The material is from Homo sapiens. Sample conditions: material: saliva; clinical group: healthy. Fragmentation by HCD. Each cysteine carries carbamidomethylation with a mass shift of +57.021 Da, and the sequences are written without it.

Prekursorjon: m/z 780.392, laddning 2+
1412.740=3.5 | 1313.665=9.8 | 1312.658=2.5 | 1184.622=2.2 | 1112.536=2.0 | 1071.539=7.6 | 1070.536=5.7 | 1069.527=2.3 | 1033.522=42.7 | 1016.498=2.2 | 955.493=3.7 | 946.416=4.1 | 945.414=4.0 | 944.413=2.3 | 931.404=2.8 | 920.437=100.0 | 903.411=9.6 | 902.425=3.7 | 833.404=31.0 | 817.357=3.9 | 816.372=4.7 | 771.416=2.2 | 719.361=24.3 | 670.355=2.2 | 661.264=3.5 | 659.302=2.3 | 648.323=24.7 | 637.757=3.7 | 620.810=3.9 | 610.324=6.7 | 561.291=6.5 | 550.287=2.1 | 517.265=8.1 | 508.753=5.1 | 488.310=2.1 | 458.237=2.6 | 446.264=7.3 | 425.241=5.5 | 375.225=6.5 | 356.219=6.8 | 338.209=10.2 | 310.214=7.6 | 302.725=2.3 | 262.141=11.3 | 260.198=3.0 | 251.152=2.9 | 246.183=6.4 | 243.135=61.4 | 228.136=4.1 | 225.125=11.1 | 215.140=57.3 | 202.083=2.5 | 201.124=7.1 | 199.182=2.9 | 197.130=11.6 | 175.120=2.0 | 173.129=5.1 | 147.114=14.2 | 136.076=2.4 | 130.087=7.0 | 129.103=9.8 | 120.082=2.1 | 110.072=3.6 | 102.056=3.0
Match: [Carbamyl]-LQELISNASDALDK
Confidence in the match: high, 90%
Modified residues: carbamylation on the N-terminus
Measured neutral mass: 1558.769 Da
Peak labels: imm(E) at 102.056, a(1) at 129.103, y(1)-NH3 at 130.087, y(1) at 147.114, internal IS-CO at 173.129, internal IS at 201.124, internal SN at 202.083, internal EL-CO at 215.140, internal EL-H2O at 225.125, internal EL at 243.135, y(2) at 262.141, internal ELI-H2O at 338.209, internal ELI at 356.219, y(3) at 375.225, y(4) at 446.264, y(10)-NH3++ at 508.753, y(10)++ at 517.265, y(5) at 561.291, y(6) at 648.323, y(7) at 719.361, y(8)-NH3 at 816.372, y(8) at 833.404, y(9)-H2O at 902.425, y(9)-NH3 at 903.411, y(9) at 920.437, y(10)-NH3 at 1016.498, y(10) at 1033.522